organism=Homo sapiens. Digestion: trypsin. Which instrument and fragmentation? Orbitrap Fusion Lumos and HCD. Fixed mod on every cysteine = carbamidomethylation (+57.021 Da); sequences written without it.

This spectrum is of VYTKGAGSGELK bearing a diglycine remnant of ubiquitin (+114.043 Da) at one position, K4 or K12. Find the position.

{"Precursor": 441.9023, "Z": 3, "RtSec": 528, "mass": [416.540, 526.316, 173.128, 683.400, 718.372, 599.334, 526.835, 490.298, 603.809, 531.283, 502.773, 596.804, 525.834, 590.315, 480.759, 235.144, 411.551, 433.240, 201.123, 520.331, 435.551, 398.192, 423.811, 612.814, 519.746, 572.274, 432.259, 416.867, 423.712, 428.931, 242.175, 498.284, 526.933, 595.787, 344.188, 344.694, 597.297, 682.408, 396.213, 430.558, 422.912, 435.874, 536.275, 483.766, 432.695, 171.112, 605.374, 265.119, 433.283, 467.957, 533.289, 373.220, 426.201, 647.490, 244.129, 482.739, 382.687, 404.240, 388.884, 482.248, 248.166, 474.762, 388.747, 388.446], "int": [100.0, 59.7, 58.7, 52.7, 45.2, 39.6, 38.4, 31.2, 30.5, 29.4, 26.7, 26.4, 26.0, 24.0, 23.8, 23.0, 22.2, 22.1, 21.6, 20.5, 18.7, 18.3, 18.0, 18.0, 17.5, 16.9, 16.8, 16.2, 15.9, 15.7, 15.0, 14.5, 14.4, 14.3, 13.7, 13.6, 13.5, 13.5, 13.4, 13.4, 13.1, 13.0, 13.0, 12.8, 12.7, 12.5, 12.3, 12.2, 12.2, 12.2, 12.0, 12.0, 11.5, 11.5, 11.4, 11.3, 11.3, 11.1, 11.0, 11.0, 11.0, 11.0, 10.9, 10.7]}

With the modification on K4 there is a fit to y5 at 533.289, y6 at 590.315 and y8 at 718.372; with it on K12 there is not. The site of modification is K4; the peptide is VYTK[GG]GAGSGELK.

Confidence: almost certain, 99%
Marked peaks: 235.144 is a2, 480.759 is y9^2+, 531.283 is y10^2+, 533.289 is y5, 590.315 is y6, 603.809 is y11-18^2+, 612.814 is y11^2+, 718.372 is y8